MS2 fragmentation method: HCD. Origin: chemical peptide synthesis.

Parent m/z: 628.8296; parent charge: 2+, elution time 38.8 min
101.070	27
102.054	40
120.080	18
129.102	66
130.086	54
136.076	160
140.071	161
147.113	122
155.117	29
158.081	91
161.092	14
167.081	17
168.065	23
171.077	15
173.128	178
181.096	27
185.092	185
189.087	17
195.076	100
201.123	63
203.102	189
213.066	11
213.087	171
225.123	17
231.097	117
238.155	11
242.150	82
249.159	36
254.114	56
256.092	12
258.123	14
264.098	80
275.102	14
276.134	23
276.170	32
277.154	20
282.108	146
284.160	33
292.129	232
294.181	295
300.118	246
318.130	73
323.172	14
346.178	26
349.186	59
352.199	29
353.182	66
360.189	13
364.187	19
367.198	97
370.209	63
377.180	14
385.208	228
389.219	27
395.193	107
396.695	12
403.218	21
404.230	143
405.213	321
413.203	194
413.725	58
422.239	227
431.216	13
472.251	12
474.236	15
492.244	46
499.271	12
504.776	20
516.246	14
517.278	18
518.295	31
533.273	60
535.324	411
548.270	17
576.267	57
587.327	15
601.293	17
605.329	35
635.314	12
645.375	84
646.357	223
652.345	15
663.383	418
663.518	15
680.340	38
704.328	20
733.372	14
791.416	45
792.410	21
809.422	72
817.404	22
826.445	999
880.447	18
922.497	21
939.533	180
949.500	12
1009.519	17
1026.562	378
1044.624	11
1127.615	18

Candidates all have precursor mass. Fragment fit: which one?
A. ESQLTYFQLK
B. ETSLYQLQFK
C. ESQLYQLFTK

Option B. The b and y ions that match come to 3 for A, 13 for B and 2 for C.

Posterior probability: 99%
What each peak is: y6 = 826.445 | y5 = 663.383 | y4 = 535.324 | y8 = 1026.562 | y3-NH3 = 405.213 | y2 = 294.181 | b3-H2O = 300.118 | int. YQ = 292.129 | y3 = 422.239 | y5-NH3 = 646.357 | b4-H2O = 413.203 | a2 = 203.102 | y7 = 939.533 | int. SL-CO = 173.128 | b2-H2O = 213.087 | imm(Y) = 136.076 | y3-H2O = 404.230 | y1 = 147.113 | b2 = 231.097 | int. QL = 242.150 | b3 = 318.130 | y6-NH3 = 809.422 | y1-H2O = 129.102 | int. QLQ = 370.209 | int. SL = 201.123 | int. YQLQ = 533.273 | y6++ = 413.725 | b5-H2O = 576.267 | y1-NH3 = 130.086 | int. SLYQ = 492.244 | a1 = 102.054 | y2-H2O = 276.170 | y4-NH3 = 518.295 | imm(Q) = 101.070 | int. LQF = 389.219 | int. SLY-H2O = 346.178 | int. QF = 276.134 | b7-H2O = 817.404 | a4 = 403.218 | y7-NH3 = 922.497 | y2-NH3 = 277.154 | y8-H2O++ = 504.776 | b6-H2O = 704.328 | int. SLY = 364.187 | imm(F) = 120.080 | int. QLQF = 517.278 | y9 = 1127.615 | int. TS = 189.087 | int. TS-H2O = 171.077 | int. TS-CO = 161.092 | b4 = 431.216